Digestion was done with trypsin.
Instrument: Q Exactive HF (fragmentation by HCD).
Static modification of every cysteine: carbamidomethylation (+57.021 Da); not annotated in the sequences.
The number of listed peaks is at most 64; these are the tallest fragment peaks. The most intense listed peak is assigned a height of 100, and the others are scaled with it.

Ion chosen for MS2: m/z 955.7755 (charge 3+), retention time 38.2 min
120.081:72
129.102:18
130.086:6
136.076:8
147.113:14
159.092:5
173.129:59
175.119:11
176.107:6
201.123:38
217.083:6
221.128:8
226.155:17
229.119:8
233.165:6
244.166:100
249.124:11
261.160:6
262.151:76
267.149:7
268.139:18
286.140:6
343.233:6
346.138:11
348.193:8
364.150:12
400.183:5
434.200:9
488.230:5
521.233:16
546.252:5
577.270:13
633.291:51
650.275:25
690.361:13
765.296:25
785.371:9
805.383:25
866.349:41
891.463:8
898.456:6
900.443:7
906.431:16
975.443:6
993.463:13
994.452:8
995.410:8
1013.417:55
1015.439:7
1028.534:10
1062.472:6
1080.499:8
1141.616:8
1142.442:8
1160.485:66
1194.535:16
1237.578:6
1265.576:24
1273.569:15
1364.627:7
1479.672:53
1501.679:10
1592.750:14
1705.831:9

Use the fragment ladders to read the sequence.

A neutral mass of 2864.305 Da follows from the precursor at m/z 955.7755 with charge 3+.

The y ions, taken from the C-terminus, build up from water plus a proton (19.018):
y1 175.119: +156.101 = R
y2 262.151: +87.032 = S
y4 434.200: +172.049 = perhaps D + G (order unknown)
y5 521.233: +87.033 = S
y6 650.275: +129.042 = E
y7 765.296: +115.021 = D
y8 866.349: +101.053 = T
y9 1013.417: +147.068 = F
y10 1160.485: +147.068 = F
y11 1273.569: +113.084 = L/I
y13 1501.679: +228.110 = perhaps D + L/I, or E + V, or M + P (order unknown)
Mass difference, last y ion to MH+: 1363.63 = residues not identified by this step

b fragments, read from the N-terminus, starting with one proton (1.007):
b? 268.139: +267.132 = residues not identified by this step
b? 577.270: +309.131 = residues not identified by this step
b? 690.361: +113.091 = L/I
b? 805.383: +115.022 = D
b? 906.431: +101.048 = T
b? 993.463: +87.032 = S
b? 1080.499: +87.036 = S
b? 1194.535: +114.036 = N
b? 1265.576: +71.041 = A
b? 1364.627: +99.051 = V
b? 1479.672: +115.045 = D
b? 1592.750: +113.078 = L/I
b? 1705.831: +113.081 = L/I

Combined: <gap 267.132><gap 309.131>LDTSSNAVDLLFFTDES<gap 172.049>SR. These steps give only the mass of each gap. L is written for L/I.

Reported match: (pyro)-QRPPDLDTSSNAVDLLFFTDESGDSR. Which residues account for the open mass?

267.132 Da is (pyro)-QR, whose residues add up to 267.133.
309.131 Da is PPD, whose residues add up to 309.132.
172.049 Da is GD, whose residues add up to 172.048.
Its calculated mass is 2864.310 Da, and the precursor gives 2864.305.

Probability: 99%
Peak assignments: y1 175.119, y2 262.151, y4 434.200, y5 521.233, y6 650.275, y7 765.296, y8 866.349, y9 1013.417, y10 1160.485, y11 1273.569, y13 1501.679, b2 268.139, b5 577.270, b6 690.361, b7 805.383, b8 906.431, b9 993.463, b10 1080.499, b11 1194.535, b12 1265.576, b12++ 633.291, b13 1364.627, b14 1479.672, b15 1592.750, b16 1705.831, y9-H2O 995.410, b9-H2O 975.443, b9-H2O++ 488.230, b10-H2O 1062.472, a12 1237.578, int DL-CO 201.123, int DT 217.083, int FT-CO 221.128, int DL 229.119, int LF-CO 233.165, int FT 249.124, int LF 261.160, int AVD 286.140, int FTD-H2O 346.138, int FTD 364.150, int NAVD 400.183, F immonium 120.081